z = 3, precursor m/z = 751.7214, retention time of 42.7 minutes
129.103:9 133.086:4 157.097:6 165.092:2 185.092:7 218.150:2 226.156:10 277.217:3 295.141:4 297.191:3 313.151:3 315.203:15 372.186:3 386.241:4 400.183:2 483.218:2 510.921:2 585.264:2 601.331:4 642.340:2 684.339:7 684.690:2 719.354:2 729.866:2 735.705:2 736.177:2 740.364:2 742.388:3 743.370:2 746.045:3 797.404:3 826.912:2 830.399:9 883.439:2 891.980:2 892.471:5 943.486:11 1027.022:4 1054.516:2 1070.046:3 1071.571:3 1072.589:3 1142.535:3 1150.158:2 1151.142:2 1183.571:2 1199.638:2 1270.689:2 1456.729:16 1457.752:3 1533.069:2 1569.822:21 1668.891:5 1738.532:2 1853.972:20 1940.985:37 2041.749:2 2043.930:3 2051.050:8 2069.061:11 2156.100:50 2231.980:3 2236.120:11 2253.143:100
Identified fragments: 218.150 y2, 315.203 y3, 386.241 y4, 601.331 y6, 830.399 y8, 943.486 y9, 1071.571 y10, 1199.638 y11, 1456.729 y14, 1569.822 y15, 1668.891 y16, 891.980 y17++, 1853.972 y18, 1940.985 y19, 2069.061 y20, 2156.100 y21, 185.092 b2, 313.151 b3, 400.183 b4, 585.264 b6, 1054.516 b11, 826.912 b16++, 297.191 y3-H2O, 2051.050 y20-H2O, 1070.046 y21-NH3++, 295.141 b3-H2O, 157.097 a2, 372.186 a4, 746.045 prec-NH3+++, 2253.143 prec, 226.156 internal PK
Hits:
1) PSQSANVLGEAQKLNDSQAPKA - 0.99
Modified residues: none
Formula: C94H157N29O35
Explained intensity: 79%
Bonds covered: 16 of 21
Source protein: Immunoglobulin G-binding protein A (spa, P38507)
Organism: Staphylococcus aureus
Neutral mass: 2252.142 Da

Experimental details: Origin (species): Homo sapiens. Immunopeptidomics of patient-derived diffuse intrinsic pontine glioma (DIPG) cell lines to find HLA class I-presented peptide targets for immunotherapy. Four HLA-A*02:01-positive cell lines were lysed and HLA complexes captured sequentially, first with the anti-HLA-A2 antibody BB7.2, then with the pan class I antibody W6/32, giving one run per antibody per line. Sample details: strain: SU-DIPG35; material: cultured cells; health: diffuse intrinsic pontine glioma; medium: tumor stem medium; extract: HLA-A2 peptide pull-down (BB7.2); method: Q Exactive Plus, nanoLC-MS/MS DDA. No protease digestion was performed before the peptides were measured.